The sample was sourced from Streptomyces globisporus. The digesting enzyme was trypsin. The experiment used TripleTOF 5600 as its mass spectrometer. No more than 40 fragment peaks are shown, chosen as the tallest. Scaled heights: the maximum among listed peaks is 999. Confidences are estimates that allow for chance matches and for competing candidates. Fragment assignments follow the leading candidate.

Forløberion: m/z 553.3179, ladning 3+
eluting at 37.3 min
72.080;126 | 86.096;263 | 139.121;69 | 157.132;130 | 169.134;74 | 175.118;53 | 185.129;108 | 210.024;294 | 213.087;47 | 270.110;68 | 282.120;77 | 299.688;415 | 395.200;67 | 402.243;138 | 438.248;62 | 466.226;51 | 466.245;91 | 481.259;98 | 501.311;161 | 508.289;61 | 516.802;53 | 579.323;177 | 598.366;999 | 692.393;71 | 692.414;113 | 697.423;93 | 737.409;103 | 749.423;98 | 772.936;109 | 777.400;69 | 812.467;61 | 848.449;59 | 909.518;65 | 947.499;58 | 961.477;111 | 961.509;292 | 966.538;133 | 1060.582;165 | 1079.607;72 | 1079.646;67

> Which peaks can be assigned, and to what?
175.12: y1 +R, 402.24: y3 +NL, 501.31: y4 +V, 598.37: y5 +P, 299.69: y5++, 697.42: y6 +V, 812.47: y7 +D, 909.52: y8 +P, 966.54: y9 +G, 1079.61: y10 +L, 737.41: y14++, 772.94: y15++ +A, 185.13: b2 +IA, 466.25: b5 +SGH, 579.32: b6 +L, 692.41: b7 +L, 749.42: b8 +G, 961.51: b10 +PD, 481.26: b10++, 1060.58: b11 +V, 157.13: a2, 438.25: a5, 213.09: internal PD, 270.11: internal GPD, 282.12: internal SGH, 72.08: imm. V, 86.10: imm. L/I

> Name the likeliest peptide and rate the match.
* IASGHLLGPDVPVNLR (near certain)

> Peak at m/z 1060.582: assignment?
mz=1060.582; ion=b11; description=the first 11 residues (IASGHLLGPDV), charge 1+